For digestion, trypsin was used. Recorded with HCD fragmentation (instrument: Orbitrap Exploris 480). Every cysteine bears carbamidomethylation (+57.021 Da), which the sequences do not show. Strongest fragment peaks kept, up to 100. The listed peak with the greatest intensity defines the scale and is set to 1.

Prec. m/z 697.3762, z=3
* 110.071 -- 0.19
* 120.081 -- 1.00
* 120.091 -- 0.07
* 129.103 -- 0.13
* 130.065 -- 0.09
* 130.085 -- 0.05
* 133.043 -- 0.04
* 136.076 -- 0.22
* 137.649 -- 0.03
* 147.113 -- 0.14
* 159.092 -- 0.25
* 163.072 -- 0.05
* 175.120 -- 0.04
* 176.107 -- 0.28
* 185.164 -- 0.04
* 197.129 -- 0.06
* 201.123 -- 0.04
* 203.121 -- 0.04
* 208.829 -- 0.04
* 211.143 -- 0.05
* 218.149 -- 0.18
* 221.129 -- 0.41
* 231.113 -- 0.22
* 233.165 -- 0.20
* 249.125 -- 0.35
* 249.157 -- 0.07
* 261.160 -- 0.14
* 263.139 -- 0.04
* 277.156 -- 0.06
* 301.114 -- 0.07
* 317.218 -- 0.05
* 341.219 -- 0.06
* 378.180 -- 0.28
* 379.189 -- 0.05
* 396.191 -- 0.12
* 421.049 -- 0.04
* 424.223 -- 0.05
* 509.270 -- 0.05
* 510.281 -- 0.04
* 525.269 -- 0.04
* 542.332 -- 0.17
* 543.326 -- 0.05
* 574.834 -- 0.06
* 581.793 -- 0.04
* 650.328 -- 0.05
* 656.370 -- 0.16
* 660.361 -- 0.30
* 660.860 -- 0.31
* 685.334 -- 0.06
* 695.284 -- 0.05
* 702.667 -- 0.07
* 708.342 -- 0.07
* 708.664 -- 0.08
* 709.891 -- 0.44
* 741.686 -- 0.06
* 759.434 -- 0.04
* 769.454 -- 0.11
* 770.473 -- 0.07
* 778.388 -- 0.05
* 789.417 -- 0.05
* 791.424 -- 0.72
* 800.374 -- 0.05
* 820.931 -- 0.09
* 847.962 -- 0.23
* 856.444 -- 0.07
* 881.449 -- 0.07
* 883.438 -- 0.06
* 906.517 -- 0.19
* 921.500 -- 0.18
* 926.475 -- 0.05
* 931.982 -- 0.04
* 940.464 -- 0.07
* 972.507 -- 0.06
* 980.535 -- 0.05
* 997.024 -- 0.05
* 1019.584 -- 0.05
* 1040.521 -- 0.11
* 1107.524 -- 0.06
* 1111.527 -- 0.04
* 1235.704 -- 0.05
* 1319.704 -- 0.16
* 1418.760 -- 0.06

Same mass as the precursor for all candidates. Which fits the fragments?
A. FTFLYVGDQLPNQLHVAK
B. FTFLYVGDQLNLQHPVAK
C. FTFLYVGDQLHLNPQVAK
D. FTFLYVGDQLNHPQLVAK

Option C, FTFLYVGDQLHLNPQVAK.

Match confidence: high, 99%
Peak annotations: imm. F at 120.081; y14^2 at 791.424; y13^2 at 709.891; a2 at 221.129; b2 at 249.125; y12^2 iso1 at 660.860; y12^2 at 660.361; b3-H2O at 378.180; y15^2 at 847.962; imm. Y at 136.076; b2-H2O at 231.113; int FL-CO at 233.165; y8 at 906.517; imm. H at 110.071; y16^2 at 921.500; y2 at 218.149; y5 at 542.332; y6 at 656.370; y12 at 1319.704; int FL at 261.160; y1 at 147.113; y1-H2O at 129.103; b3 at 396.191; y7 at 769.454; int GDQ at 301.114; int LY-CO at 249.157; int LY at 277.156; y13 at 1418.760; b17^2 at 972.507; y3 at 317.218; int FLY at 424.223; y1-NH3 at 130.085; y9 at 1019.584; b4 at 509.270; int TFLY at 525.269; y2-NH3 at 201.123; int YV at 263.139